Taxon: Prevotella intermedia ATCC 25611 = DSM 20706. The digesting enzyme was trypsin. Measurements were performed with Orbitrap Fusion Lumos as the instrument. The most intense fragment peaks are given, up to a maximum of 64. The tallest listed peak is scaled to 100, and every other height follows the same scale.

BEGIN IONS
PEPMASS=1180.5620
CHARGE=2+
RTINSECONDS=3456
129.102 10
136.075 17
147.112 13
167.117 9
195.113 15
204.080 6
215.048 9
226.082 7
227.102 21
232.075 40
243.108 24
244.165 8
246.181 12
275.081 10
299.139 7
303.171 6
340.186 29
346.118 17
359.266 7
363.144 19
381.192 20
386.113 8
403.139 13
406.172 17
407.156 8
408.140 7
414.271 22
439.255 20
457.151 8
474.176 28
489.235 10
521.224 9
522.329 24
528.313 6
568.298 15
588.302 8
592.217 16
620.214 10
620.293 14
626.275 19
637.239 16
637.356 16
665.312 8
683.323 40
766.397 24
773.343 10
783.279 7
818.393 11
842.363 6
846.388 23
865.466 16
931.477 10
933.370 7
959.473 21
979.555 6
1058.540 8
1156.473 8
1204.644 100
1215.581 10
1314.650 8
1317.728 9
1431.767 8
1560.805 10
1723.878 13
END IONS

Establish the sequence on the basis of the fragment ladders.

The precursor ion at m/z 1180.5620 carries charge 2+, so its neutral mass is 2359.109 Da.

We read the y series from the C-terminus, starting from water plus a proton (19.018):
y1 147.112: +128.094 = K
y2 246.181: +99.069 = V
y3 359.266: +113.085 = L/I
y4 522.329: +163.063 = Y
y5 637.356: +115.027 = D
y6 766.397: +129.041 = E
y7 865.466: +99.069 = V
y 1204.644: +339.178 = a stretch of undetermined residues
y 1317.728: +113.084 = L/I
y 1431.767: +114.039 = N
y 1560.805: +129.038 = E
y 1723.878: +163.073 = Y
Last y ion to MH+: 636.24 = a stretch of undetermined residues

b ions in order from the N-terminus, measured from a proton (1.007):
b2 232.075: +231.068 = a gap that fits A + C(+57.02) (order open)
b3 346.118: +114.043 = N
b4 474.176: +128.058 = Q
b5 637.239: +163.063 = Y
b 1156.473: +519.234 = a stretch of undetermined residues

Reading, N- to C-terminus: <231.068>NQYYENL<339.178>VEDYLVK (unresolved stretches are given as masses). Each L may be isoleucine.

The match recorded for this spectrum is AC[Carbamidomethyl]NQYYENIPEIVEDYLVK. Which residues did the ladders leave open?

231.068: AC[Carbamidomethyl], 231.068 by calculation
339.178: PEI, 339.179 by calculation
Total: 2359.104 Da calculated, 2359.109 Da from the precursor.

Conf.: 99%
Assigned peaks: 147.11: y(1) | 246.18: y(2) | 359.27: y(3) | 522.33: y(4) | 637.36: y(5) | 766.40: y(6) | 865.47: y(7) | 1204.64: y(10) | 1317.73: y(11) | 1431.77: y(12) | 1560.81: y(13) | 1723.88: y(14) | 232.08: b(2) | 346.12: b(3) | 474.18: b(4) | 637.24: b(5) | 1156.47: b(9) | 129.10: y(1)-18 | 457.15: b(4)-17 | 620.21: b(5)-17 | 783.28: b(6)-17 | 204.08: a(2) | 227.10: int. PE | 243.11: int. NQ | 275.08: int. C[Carbamidomethyl]N | 340.19: int. IPE | 403.14: int. C[Carbamidomethyl]NQ | 406.17: int. NQY | 407.16: int. YEN | 408.14: int. EDY | 439.26: int. PEIV | 521.22: int. EDYL | 568.30: int. PEIVE | 683.32: int. PEIVED | 136.08: immonium Y